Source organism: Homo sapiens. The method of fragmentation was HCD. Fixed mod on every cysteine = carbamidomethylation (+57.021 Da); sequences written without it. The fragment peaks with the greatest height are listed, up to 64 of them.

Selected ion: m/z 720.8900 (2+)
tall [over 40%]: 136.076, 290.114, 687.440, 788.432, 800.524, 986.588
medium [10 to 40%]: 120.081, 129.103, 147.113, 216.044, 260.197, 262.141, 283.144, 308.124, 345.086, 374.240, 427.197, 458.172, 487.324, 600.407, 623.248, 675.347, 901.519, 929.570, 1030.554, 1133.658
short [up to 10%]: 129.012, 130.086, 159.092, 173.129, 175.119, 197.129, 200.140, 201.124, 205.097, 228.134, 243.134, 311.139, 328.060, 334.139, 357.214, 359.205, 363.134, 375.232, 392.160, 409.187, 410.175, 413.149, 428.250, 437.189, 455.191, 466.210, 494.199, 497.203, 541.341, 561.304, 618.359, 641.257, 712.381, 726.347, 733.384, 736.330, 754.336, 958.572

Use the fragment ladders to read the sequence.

Precursor neutral mass is 1439.765 Da (m/z 720.8900, charge state 2+).

y ions read from the C-terminal end; the starting point is water plus a proton (19.018):
y1 147.113: +128.095 = K
y2 260.197: +113.084 = L/I
y3 374.240: +114.043 = N
y4 487.324: +113.084 = L/I
y5 600.407: +113.083 = L/I
y6 687.440: +87.033 = S
y7 800.524: +113.084 = L/I
y8 929.570: +129.046 = E
y9 986.588: +57.018 = G
y10 1133.658: +147.070 = F
From the final y ion to the whole peptide (MH+): 307.11 = a gap that may be C(+57.02) + F (this step gives no order)

b series, read from the N-terminus, beginning at a proton (1.007):
b 308.124: +307.117 = a gap that may be C(+57.02) + F (this step gives no order)
b 455.191: +147.067 = F
b 641.257: +186.066 = a gap that may be W, or A + D, or E + G (this step gives no order)
b 754.336: +113.079 = L/I

The steps fix <307.117>FGELSLLNLK, where a mass stands for residues that they leave open. L is written for L/I.

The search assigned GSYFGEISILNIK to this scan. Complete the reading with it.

307.117 = GSY (calculated 307.117)
Its calculated mass is 1439.766 Da, and the precursor gives 1439.765.

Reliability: 99%
Interpreted peaks: 120.081 [imm. F]; 129.103 [y(1)-H2O]; 130.086 [y(1)-NH3]; 136.076 [imm. Y]; 147.113 [y(1)]; 173.129 [internal-IS-CO]; 200.140 [internal-LN-CO]; 201.124 [internal-IS]; 205.097 [internal-FG]; 228.134 [internal-LN]; 243.134 [internal-EI]; 260.197 [y(2)]; 283.144 [internal-YF-CO]; 290.114 [b(3)-H2O]; 308.124 [b(3)]; 311.139 [internal-YF]; 334.139 [internal-FGE]; 357.214 [y(3)-NH3]; 374.240 [y(3)]; 427.197 [a(4)]; 428.250 [internal-SILN]; 455.191 [b(4)]; 487.324 [y(4)]; 494.199 [b(5)-H2O]; 497.203 [internal-YFGE]; 600.407 [y(5)]; 623.248 [b(6)-H2O]; 641.257 [b(6)]; 687.440 [y(6)]; 712.381 [parent-NH3^2]; 726.347 [a(7)]; 736.330 [b(7)-H2O]; 754.336 [b(7)]; 800.524 [y(7)]; 929.570 [y(8)]; 986.588 [y(9)]; 1133.658 [y(10)]